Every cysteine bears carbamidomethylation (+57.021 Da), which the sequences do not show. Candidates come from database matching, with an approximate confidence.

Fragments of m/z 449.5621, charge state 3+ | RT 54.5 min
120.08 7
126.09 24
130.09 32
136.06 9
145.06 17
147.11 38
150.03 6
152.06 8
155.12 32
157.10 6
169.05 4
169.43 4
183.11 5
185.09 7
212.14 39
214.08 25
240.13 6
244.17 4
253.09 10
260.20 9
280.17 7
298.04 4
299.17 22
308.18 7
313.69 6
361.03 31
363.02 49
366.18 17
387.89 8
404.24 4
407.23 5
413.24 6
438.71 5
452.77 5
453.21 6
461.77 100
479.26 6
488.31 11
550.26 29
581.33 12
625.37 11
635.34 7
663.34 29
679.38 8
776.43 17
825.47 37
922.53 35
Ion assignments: [(130.09, "y1-NH3"), (145.06, "b2"), (147.11, "y1"), (157.10, "internal PS-CO"), (185.09, "internal PS"), (214.08, "b3-H3PO4"), (253.09, "internal HD"), (260.20, "y2"), (366.18, "internal LHD"), (404.24, "y7-H2O 2+"), (413.24, "y7 2+"), (438.71, "b9-H3PO4 2+"), (453.21, "internal SLHD"), (461.77, "y8 2+"), (479.26, "internal LHDI"), (488.31, "y4"), (550.26, "internal PSLHD"), (581.33, "y11-H3PO4 2+"), (625.37, "y5"), (663.34, "internal PSLHDI"), (825.47, "y7"), (922.53, "y8")]
Best hit: SGS[+79.9663]LPSLHDIIK - very high
PTMs: phosphorylation on S3
Chemical formula: C56H96N15O21P
Precursor error: +0.1 ppm
Explained intensity: 58%
Backbone bonds with an ion: 7 of 11
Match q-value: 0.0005
Order not shown by the fragments: S1-G2, S3-L4, S6-L7, D9-I10

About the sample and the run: Taxonomy: Homo sapiens. Sample conditions: material: cancer cell line. The digesting enzyme was trypsin. Instrument = Q Exactive Plus.